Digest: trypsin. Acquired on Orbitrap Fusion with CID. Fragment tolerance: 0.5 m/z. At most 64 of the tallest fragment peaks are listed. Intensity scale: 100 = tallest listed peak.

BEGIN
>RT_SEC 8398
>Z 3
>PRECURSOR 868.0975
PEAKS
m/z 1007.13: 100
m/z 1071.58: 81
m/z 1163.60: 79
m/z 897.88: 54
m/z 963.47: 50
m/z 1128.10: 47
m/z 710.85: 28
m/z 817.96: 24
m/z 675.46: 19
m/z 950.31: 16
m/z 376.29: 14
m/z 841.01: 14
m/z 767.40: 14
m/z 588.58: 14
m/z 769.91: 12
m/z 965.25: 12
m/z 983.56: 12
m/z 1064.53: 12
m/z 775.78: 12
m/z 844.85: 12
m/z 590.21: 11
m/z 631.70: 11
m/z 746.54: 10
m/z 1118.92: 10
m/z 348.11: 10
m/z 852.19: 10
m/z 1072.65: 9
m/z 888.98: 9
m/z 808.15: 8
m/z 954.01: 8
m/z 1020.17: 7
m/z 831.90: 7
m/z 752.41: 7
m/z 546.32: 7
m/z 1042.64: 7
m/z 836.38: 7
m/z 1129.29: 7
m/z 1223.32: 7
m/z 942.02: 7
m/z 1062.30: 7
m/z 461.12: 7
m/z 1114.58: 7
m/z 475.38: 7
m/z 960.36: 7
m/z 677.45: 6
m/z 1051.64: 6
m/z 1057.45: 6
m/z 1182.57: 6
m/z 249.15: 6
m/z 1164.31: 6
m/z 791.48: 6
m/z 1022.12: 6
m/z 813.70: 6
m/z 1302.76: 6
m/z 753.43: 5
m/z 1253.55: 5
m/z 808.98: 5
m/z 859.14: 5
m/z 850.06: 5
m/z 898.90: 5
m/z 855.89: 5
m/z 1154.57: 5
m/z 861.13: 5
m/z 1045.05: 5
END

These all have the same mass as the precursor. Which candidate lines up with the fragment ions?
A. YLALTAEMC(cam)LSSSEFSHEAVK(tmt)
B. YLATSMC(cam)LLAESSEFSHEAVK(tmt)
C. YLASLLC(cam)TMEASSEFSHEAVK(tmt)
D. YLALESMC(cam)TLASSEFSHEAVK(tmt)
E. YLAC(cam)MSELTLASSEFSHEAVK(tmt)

Select D (YLALESMC(cam)TLASSEFSHEAVK(tmt)).

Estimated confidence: firm
Annotated peaks:
249.15 → a2
348.11 → b3
376.29 → y1
461.12 → b4
475.38 → y2
546.32 → y3
588.58 → y8 2+
590.21 → b5
631.70 → y9 2+
675.46 → y4 or y10 2+
677.45 → b6
710.85 → y11 2+
767.40 → y12 2+
769.91 → b14-H2O 2+
817.96 → y13 2+
852.19 → b15 2+
888.98 → y14-H2O 2+
897.88 → y14 2+
950.31 → b8-H2O
963.47 → y15 2+
1007.13 → y16 2+
1064.53 → b19 2+
1071.58 → y17 2+
1118.92 → y18-H2O 2+
1128.10 → y18 2+
1163.60 → y19 2+
1182.57 → b10
1253.55 → b11